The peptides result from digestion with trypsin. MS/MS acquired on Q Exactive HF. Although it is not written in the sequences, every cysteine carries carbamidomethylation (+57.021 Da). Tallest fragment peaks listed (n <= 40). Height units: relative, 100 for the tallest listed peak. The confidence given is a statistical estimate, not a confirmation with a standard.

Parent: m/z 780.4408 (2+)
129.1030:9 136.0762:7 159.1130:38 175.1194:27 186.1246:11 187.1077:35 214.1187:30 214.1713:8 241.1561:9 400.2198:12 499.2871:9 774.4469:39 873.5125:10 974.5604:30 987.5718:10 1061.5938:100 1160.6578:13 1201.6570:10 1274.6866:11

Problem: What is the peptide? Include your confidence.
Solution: {"SVVNVSTVGTSQIIR": 0.99}

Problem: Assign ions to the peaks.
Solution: 175.1194: y1, 774.4469: y7, 873.5125: y8, 974.5604: y9, 1061.5938: y10, 1160.6578: y11, 187.1077: b2, 400.2198: b4, 499.2871: b5, 159.1130: a2, 186.1246: internal VN-CO, 214.1187: internal VN

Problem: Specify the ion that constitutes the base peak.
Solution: m/z 1061.5938 represents y10, namely the last 10 residues (STVGTSQIIR), charge 1+.